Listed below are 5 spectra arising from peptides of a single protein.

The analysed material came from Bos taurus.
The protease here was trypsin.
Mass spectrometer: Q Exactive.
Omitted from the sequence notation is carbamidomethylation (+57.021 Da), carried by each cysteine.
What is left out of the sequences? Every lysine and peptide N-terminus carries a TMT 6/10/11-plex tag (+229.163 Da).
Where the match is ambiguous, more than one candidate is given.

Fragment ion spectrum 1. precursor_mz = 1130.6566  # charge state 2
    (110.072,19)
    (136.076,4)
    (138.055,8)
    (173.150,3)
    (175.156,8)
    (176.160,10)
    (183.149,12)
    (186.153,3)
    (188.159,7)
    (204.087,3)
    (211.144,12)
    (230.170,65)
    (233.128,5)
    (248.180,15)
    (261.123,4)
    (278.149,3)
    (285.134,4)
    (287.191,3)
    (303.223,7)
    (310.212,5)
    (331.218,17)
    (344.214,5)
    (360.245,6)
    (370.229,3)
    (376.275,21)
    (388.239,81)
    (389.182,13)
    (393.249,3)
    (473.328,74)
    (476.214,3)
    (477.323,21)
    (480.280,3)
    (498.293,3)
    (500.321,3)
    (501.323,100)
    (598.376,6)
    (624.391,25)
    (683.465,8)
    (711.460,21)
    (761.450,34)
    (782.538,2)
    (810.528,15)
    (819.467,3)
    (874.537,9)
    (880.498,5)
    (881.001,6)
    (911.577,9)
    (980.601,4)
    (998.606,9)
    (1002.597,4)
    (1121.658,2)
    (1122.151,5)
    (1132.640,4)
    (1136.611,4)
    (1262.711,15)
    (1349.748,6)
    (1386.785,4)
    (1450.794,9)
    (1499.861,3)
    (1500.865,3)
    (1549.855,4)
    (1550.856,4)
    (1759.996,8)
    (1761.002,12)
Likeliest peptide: TGIPIVTSPYQIHFTK (99%)
Fragment annotation:
    (110.072,19) [Imm-H]
    (136.076,4) [Imm-Y]
    (138.055,8) [unassigned]
    (173.150,3) [unassigned]
    (175.156,8) [unassigned]
    (176.160,10) [unassigned]
    (183.149,12) [internal IP-CO]
    (186.153,3) [unassigned]
    (188.159,7) [unassigned]
    (204.087,3) [unassigned]
    (211.144,12) [internal IP]
    (230.170,65) [whole tag]
    (233.128,5) [internal PY-CO]
    (248.180,15) [unassigned]
    (261.123,4) [internal PY]
    (278.149,3) [unassigned]
    (285.134,4) [internal HF]
    (287.191,3) [unassigned]
    (303.223,7) [a1]
    (310.212,5) [internal PIV]
    (331.218,17) [b1]
    (344.214,5) [unassigned]
    (360.245,6) [a2]
    (370.229,3) [b2-H2O]
    (376.275,21) [y1]
    (388.239,81) [b2]
    (389.182,13) [internal PYQ]
    (393.249,3) [unassigned]
    (473.328,74) [a3]
    (476.214,3) [internal SPYQ]
    (477.323,21) [y2]
    (480.280,3) [unassigned]
    (498.293,3) [internal PIVTS]
    (500.321,3) [unassigned]
    (501.323,100) [b3]
    (598.376,6) [b4]
    (624.391,25) [y3]
    (683.465,8) [a5]
    (711.460,21) [b5]
    (761.450,34) [y4]
    (782.538,2) [a6]
    (810.528,15) [b6]
    (819.467,3) [unassigned]
    (874.537,9) [y5]
    (880.498,5) [y13 2+]
    (881.001,6) [y13 2+ isotope]
    (911.577,9) [b7]
    (980.601,4) [b8-H2O]
    (998.606,9) [b8]
    (1002.597,4) [y6]
    (1121.658,2) [parent-H2O 2+]
    (1122.151,5) [parent-NH3 2+]
    (1132.640,4) [unassigned]
    (1136.611,4) [unassigned]
    (1262.711,15) [y8]
    (1349.748,6) [y9]
    (1386.785,4) [b11]
    (1450.794,9) [y10]
    (1499.861,3) [b12]
    (1500.865,3) [b12 isotope]
    (1549.855,4) [y11]
    (1550.856,4) [y11 isotope]
    (1759.996,8) [y13]
    (1761.002,12) [y13 isotope]

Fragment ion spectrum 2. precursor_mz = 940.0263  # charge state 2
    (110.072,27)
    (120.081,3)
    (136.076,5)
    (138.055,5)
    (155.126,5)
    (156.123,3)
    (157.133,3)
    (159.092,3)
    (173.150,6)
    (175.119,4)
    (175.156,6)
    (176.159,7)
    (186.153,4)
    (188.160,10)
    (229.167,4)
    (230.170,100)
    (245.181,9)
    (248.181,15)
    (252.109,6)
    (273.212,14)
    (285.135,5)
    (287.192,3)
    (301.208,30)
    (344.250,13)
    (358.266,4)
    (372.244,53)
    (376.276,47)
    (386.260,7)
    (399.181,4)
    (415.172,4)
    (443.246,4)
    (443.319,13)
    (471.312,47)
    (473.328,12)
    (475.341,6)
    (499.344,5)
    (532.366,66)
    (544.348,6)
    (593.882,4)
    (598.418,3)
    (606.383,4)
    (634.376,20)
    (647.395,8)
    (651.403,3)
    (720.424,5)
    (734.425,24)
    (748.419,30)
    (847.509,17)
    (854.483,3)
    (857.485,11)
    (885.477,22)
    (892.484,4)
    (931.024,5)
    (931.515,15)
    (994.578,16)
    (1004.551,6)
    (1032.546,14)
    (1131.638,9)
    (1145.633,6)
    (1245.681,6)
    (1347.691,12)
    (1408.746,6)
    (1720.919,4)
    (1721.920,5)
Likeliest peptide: AAVYNHFISDGVK (99%)
Fragment annotation:
    (110.072,27) [Imm-H]
    (120.081,3) [Imm-F]
    (136.076,5) [Imm-Y]
    (138.055,5) [unassigned]
    (155.126,5) [unassigned]
    (156.123,3) [unassigned]
    (157.133,3) [unassigned]
    (159.092,3) [unassigned]
    (173.150,6) [unassigned]
    (175.119,4) [unassigned]
    (175.156,6) [unassigned]
    (176.159,7) [unassigned]
    (186.153,4) [unassigned]
    (188.160,10) [unassigned]
    (229.167,4) [unassigned]
    (230.170,100) [whole tag]
    (245.181,9) [unassigned]
    (248.181,15) [unassigned]
    (252.109,6) [internal NH]
    (273.212,14) [a1]
    (285.135,5) [internal HF]
    (287.192,3) [unassigned]
    (301.208,30) [b1]
    (344.250,13) [a2]
    (358.266,4) [y1-H2O]
    (372.244,53) [b2]
    (376.276,47) [y1]
    (386.260,7) [unassigned]
    (399.181,4) [internal NHF]
    (415.172,4) [internal YNH]
    (443.246,4) [b6 2+]
    (443.319,13) [a3]
    (471.312,47) [b3]
    (473.328,12) [unassigned]
    (475.341,6) [y2]
    (499.344,5) [unassigned]
    (532.366,66) [y3]
    (544.348,6) [unassigned]
    (593.882,4) [unassigned]
    (598.418,3) [unassigned]
    (606.383,4) [a4]
    (634.376,20) [b4]
    (647.395,8) [y4]
    (651.403,3) [unassigned]
    (720.424,5) [a5]
    (734.425,24) [y5]
    (748.419,30) [b5]
    (847.509,17) [y6]
    (854.483,3) [unassigned]
    (857.485,11) [a6]
    (885.477,22) [b6]
    (892.484,4) [unassigned]
    (931.024,5) [parent-H2O 2+]
    (931.515,15) [parent-NH3 2+]
    (994.578,16) [y7]
    (1004.551,6) [a7]
    (1032.546,14) [b7]
    (1131.638,9) [y8]
    (1145.633,6) [b8]
    (1245.681,6) [y9]
    (1347.691,12) [b10]
    (1408.746,6) [y10]
    (1720.919,4) [unassigned]
    (1721.920,5) [unassigned]

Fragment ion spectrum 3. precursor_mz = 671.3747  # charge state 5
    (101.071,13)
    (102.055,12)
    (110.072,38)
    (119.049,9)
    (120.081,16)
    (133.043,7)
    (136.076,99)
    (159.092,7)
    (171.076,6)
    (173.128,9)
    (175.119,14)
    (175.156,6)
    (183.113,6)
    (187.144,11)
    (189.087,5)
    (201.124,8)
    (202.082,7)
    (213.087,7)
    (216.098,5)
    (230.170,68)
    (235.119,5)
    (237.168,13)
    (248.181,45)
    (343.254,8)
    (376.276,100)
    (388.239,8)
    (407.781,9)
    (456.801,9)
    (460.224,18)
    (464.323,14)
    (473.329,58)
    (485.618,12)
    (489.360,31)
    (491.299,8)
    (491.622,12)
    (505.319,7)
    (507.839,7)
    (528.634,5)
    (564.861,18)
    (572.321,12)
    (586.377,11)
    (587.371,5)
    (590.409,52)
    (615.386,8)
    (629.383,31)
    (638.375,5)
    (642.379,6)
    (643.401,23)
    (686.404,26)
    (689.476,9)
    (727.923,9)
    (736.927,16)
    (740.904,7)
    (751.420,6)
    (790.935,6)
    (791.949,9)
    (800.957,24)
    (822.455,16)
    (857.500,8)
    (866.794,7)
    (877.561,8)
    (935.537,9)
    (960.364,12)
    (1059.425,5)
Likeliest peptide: KQVLSNENTQLNSNNGYLSTVTIK (90%)
Fragment annotation:
    (101.071,13) [Imm-Q]
    (102.055,12) [Imm-E]
    (110.072,38) [unassigned]
    (119.049,9) [unassigned]
    (120.081,16) [unassigned]
    (133.043,7) [unassigned]
    (136.076,99) [Imm-Y]
    (159.092,7) [unassigned]
    (171.076,6) [internal ST-H2O]
    (173.128,9) [internal LS-CO]
    (175.119,14) [unassigned]
    (175.156,6) [unassigned]
    (183.113,6) [internal LS-H2O]
    (187.144,11) [unassigned]
    (189.087,5) [internal ST]
    (201.124,8) [internal LS]
    (202.082,7) [internal SN]
    (213.087,7) [unassigned]
    (216.098,5) [internal NT]
    (230.170,68) [whole tag]
    (235.119,5) [unassigned]
    (237.168,13) [unassigned]
    (248.181,45) [unassigned]
    (343.254,8) [unassigned]
    (376.276,100) [y1]
    (388.239,8) [unassigned]
    (407.781,9) [b3 2+]
    (456.801,9) [unassigned]
    (460.224,18) [unassigned]
    (464.323,14) [b4 2+]
    (473.329,58) [unassigned]
    (485.618,12) [unassigned]
    (489.360,31) [y2]
    (491.299,8) [unassigned]
    (491.622,12) [unassigned]
    (505.319,7) [unassigned]
    (507.839,7) [b5 2+]
    (528.634,5) [unassigned]
    (564.861,18) [b6 2+]
    (572.321,12) [unassigned]
    (586.377,11) [unassigned]
    (587.371,5) [unassigned]
    (590.409,52) [y3]
    (615.386,8) [unassigned]
    (629.383,31) [b7 2+]
    (638.375,5) [unassigned]
    (642.379,6) [unassigned]
    (643.401,23) [unassigned]
    (686.404,26) [b8 2+]
    (689.476,9) [y4]
    (727.923,9) [b9-H2O 2+]
    (736.927,16) [b9 2+]
    (740.904,7) [unassigned]
    (751.420,6) [unassigned]
    (790.935,6) [unassigned]
    (791.949,9) [b10-H2O 2+]
    (800.957,24) [b10 2+]
    (822.455,16) [unassigned]
    (857.500,8) [b11 2+]
    (866.794,7) [unassigned]
    (877.561,8) [y6]
    (935.537,9) [unassigned]
    (960.364,12) [unassigned]
    (1059.425,5) [unassigned]

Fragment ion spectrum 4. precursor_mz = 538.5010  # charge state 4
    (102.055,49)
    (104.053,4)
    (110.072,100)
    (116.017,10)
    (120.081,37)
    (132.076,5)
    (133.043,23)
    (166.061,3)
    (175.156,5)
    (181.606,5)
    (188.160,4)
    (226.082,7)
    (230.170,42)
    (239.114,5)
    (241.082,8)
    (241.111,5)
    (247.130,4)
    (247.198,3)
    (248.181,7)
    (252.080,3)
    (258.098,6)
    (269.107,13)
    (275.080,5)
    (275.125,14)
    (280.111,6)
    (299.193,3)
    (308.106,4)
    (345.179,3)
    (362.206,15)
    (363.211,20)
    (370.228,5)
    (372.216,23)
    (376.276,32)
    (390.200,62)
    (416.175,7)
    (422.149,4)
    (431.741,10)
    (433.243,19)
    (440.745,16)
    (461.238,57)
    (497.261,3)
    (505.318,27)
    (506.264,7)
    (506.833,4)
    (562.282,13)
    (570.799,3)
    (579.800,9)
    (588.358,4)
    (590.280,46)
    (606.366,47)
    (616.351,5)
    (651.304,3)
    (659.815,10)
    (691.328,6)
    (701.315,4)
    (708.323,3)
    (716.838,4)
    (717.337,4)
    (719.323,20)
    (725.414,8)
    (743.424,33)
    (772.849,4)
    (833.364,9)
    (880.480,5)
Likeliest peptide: CAEENCFMHHTEK (99%)
Fragment annotation:
    (102.055,49) [Imm-E]
    (104.053,4) [Imm-M]
    (110.072,100) [Imm-H]
    (116.017,10) [unassigned]
    (120.081,37) [Imm-F]
    (132.076,5) [unassigned]
    (133.043,23) [Imm-C(cam)]
    (166.061,3) [unassigned]
    (175.156,5) [unassigned]
    (181.606,5) [unassigned]
    (188.160,4) [unassigned]
    (226.082,7) [unassigned]
    (230.170,42) [whole tag]
    (239.114,5) [internal HT]
    (241.082,8) [unassigned]
    (241.111,5) [internal MH-CO]
    (247.130,4) [internal HH-CO]
    (247.198,3) [unassigned]
    (248.181,7) [unassigned]
    (252.080,3) [unassigned]
    (258.098,6) [unassigned]
    (269.107,13) [internal MH]
    (275.080,5) [internal NC]
    (275.125,14) [internal HH]
    (280.111,6) [internal CF-CO]
    (299.193,3) [unassigned]
    (308.106,4) [internal CF]
    (345.179,3) [unassigned]
    (362.206,15) [a1]
    (363.211,20) [y4-H2O 2+]
    (370.228,5) [unassigned]
    (372.216,23) [y4 2+]
    (376.276,32) [y1]
    (390.200,62) [b1]
    (416.175,7) [internal FMH]
    (422.149,4) [internal NCF]
    (431.741,10) [y5-H2O 2+]
    (433.243,19) [a2]
    (440.745,16) [y5 2+]
    (461.238,57) [b2]
    (497.261,3) [y6-H2O 2+]
    (505.318,27) [y2]
    (506.264,7) [y6 2+]
    (506.833,4) [unassigned]
    (562.282,13) [a3]
    (570.799,3) [y7-H2O 2+]
    (579.800,9) [y7 2+]
    (588.358,4) [y3-H2O]
    (590.280,46) [b3]
    (606.366,47) [y3]
    (616.351,5) [unassigned]
    (651.304,3) [y8-NH3 2+]
    (659.815,10) [y8 2+]
    (691.328,6) [a4]
    (701.315,4) [b4-H2O]
    (708.323,3) [y9-NH3 2+]
    (716.838,4) [y9 2+]
    (717.337,4) [y9 2+ isotope]
    (719.323,20) [b4]
    (725.414,8) [y4-H2O]
    (743.424,33) [y4]
    (772.849,4) [y10-NH3 2+]
    (833.364,9) [b5]
    (880.480,5) [y5]

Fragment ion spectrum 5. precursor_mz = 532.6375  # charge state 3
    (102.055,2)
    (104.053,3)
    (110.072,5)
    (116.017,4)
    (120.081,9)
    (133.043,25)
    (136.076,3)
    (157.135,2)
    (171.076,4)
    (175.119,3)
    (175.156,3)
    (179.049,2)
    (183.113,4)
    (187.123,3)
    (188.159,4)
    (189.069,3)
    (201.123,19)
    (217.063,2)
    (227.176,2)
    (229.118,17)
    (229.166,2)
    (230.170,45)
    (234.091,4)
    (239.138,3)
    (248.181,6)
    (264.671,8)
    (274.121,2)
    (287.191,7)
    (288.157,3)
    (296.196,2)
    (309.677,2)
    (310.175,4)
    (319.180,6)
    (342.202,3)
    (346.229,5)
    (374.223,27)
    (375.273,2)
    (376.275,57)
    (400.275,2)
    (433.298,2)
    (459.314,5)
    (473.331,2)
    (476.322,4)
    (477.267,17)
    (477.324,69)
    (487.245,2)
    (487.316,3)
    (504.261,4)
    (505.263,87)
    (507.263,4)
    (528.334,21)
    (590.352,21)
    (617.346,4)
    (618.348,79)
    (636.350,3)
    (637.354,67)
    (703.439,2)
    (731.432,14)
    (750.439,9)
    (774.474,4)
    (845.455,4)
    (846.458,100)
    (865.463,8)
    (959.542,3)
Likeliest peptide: GSMILDICTK (99%)
Fragment annotation:
    (102.055,2) [unassigned]
    (104.053,3) [Imm-M]
    (110.072,5) [unassigned]
    (116.017,4) [unassigned]
    (120.081,9) [unassigned]
    (133.043,25) [Imm-C(cam)]
    (136.076,3) [unassigned]
    (157.135,2) [unassigned]
    (171.076,4) [unassigned]
    (175.119,3) [unassigned]
    (175.156,3) [unassigned]
    (179.049,2) [unassigned]
    (183.113,4) [unassigned]
    (187.123,3) [unassigned]
    (188.159,4) [unassigned]
    (189.069,3) [unassigned]
    (201.123,19) [internal LD-CO]
    (217.063,2) [unassigned]
    (227.176,2) [internal IL]
    (229.118,17) [internal LD]
    (229.166,2) [unassigned]
    (230.170,45) [whole tag]
    (234.091,4) [unassigned]
    (239.138,3) [unassigned]
    (248.181,6) [unassigned]
    (264.671,8) [unassigned]
    (274.121,2) [internal IC]
    (287.191,7) [b1]
    (288.157,3) [unassigned]
    (296.196,2) [unassigned]
    (309.677,2) [unassigned]
    (310.175,4) [y3-H2O 2+]
    (319.180,6) [y3 2+]
    (342.202,3) [internal ILD]
    (346.229,5) [a2]
    (374.223,27) [b2]
    (375.273,2) [unassigned]
    (376.275,57) [y1]
    (400.275,2) [unassigned]
    (433.298,2) [unassigned]
    (459.314,5) [y2-H2O]
    (473.331,2) [unassigned]
    (476.322,4) [unassigned]
    (477.267,17) [a3]
    (477.324,69) [y2]
    (487.245,2) [unassigned]
    (487.316,3) [unassigned]
    (504.261,4) [unassigned]
    (505.263,87) [b3]
    (507.263,4) [unassigned]
    (528.334,21) [unassigned]
    (590.352,21) [a4]
    (617.346,4) [unassigned]
    (618.348,79) [b4]
    (636.350,3) [unassigned]
    (637.354,67) [y3]
    (703.439,2) [a5]
    (731.432,14) [b5]
    (750.439,9) [y4]
    (774.474,4) [unassigned]
    (845.455,4) [unassigned]
    (846.458,100) [b6]
    (865.463,8) [y5]
    (959.542,3) [b7]

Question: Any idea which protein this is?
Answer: Complement C3 (C3, Q2UVX4).